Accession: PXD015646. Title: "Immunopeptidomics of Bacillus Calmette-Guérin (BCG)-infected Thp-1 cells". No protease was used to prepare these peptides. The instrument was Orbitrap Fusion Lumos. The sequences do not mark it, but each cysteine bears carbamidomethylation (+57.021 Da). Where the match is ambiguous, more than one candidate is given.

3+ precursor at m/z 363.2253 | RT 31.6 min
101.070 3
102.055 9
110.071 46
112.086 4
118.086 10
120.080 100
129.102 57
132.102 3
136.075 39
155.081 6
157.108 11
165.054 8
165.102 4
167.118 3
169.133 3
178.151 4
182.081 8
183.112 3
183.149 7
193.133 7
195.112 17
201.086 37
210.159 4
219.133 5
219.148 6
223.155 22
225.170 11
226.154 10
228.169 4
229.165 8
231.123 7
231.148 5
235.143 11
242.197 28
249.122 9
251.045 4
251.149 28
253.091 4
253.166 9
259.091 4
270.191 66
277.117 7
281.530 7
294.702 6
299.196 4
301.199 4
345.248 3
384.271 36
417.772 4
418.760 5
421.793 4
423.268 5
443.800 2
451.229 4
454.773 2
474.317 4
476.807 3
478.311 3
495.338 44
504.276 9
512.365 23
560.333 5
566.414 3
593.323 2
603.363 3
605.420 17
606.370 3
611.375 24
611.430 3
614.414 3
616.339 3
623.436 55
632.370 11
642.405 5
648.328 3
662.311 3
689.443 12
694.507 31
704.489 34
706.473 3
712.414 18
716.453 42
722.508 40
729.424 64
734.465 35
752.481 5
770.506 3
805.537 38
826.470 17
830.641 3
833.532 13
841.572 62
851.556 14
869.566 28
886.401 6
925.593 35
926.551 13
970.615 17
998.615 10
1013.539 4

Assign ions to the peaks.
593.323 -> y5 | 270.191 -> b2 | 495.338 -> b4 | 623.436 -> b5 | 722.508 -> b6 | 869.566 -> b7 | 998.615 -> b8 | 201.086 -> y2-H2O | 253.166 -> b2-NH3 | 478.311 -> b4-NH3 | 605.420 -> b5-H2O | 704.489 -> b6-H2O | 851.556 -> b7-H2O | 242.197 -> a2 | 694.507 -> a6 | 841.572 -> a7 | 970.615 -> a8 | 504.276 -> internal KVFE | 729.424 -> internal PKKVFE | 102.055 -> imm E | 112.086 -> imm R-NH3 | 120.080 -> imm F

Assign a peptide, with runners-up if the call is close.
* RLPKKVFEA (prob. 99%)

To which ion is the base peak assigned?
m/z 120.080: imm F, the immonium ion of phenylalanine.